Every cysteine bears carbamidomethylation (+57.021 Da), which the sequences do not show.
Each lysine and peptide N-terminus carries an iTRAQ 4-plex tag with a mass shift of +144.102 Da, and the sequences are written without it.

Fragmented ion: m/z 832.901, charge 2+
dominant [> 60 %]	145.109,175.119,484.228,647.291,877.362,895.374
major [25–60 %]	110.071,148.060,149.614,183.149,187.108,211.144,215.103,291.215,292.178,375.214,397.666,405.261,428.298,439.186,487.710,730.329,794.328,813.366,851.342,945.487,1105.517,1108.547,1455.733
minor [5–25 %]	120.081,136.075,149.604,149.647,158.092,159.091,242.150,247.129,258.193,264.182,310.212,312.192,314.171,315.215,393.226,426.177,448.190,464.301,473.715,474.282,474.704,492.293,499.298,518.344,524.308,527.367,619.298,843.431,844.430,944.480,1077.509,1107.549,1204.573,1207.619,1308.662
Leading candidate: HSDYM[Oxidation]TPLVVDVE (0.99)
Modified residues: oxidation on M5
Chemical formula: C70[13C]3H113N16[15N]O25S
Calculated monoisotopic mass: 1663.7885 Da
Explained intensity: 43%
Bonds covered: 8 of 12
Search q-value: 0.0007
Protein: Ciliary microtubule associated protein 1A (Cimap1a, Q920N1)
Protein positions: 242-254
Taxon: Mus musculus
Order not shown by the fragments: H1-D3, P7-L8, V10-D11
What each peak is:
- imm. H, 110.071
- imm. Y, 136.075
- tag ion, 145.109
- y1, 148.060
- y2, 247.129
- int. PLV, 310.212
- int. TPL, 312.192
- int. VVD, 314.171
- b6-H2O(2+), 439.186
- b6(2+), 448.190
- b3, 484.228
- b7-H2O(2+), 487.710
- int. PLVVD, 524.308
- a4, 619.298
- b4, 647.291
- b5-CH4SO, 730.329
- b5, 794.328
- b6-H2O, 877.362
- b6, 895.374
- a8, 1077.509
- b8, 1105.517
- b9, 1204.573

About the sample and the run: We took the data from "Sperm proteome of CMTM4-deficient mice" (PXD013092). Biological source: Mus musculus. Proteins were proteolysed with trypsin. Spectrometer: Q Exactive.